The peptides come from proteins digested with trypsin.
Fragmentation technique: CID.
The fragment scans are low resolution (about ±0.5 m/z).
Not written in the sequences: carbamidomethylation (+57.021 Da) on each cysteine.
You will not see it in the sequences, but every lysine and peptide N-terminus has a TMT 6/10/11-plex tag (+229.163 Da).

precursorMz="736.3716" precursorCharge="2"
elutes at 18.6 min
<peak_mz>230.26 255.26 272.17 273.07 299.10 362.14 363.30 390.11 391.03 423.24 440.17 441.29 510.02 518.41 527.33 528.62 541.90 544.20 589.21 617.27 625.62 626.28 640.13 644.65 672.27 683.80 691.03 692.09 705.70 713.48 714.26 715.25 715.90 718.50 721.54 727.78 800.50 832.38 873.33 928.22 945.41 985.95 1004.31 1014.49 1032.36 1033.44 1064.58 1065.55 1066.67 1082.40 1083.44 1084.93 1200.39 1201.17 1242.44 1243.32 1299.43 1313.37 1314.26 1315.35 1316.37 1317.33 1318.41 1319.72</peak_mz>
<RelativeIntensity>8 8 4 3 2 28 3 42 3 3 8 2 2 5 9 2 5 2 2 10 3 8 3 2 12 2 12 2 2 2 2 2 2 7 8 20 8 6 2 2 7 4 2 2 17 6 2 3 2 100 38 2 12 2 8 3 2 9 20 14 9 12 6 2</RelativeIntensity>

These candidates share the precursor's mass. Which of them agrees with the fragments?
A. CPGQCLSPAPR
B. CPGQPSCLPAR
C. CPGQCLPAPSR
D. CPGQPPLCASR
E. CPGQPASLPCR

Candidate A. Looking at matched b and y ions, we get 16 for A, 8 for B, 12 for C, 8 for D and 8 for E.

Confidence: near certain, 99%
Ions assigned:
y2: 272.17
a1: 362.14
b1: 390.11
b1 13C: 391.03
y4-NH3: 423.24
y4: 440.17
y4 13C: 441.29
y5: 527.33
y10^2: 541.90
b3: 544.20
b4: 672.27
b5: 832.38
b6: 945.41
a7: 1004.31
b7-H2O: 1014.49
b7: 1032.36
b7 13C: 1033.44
y10-NH3: 1065.55
y10-NH3 13C: 1066.67
y10: 1082.40
y10 13C: 1083.44
b9: 1200.39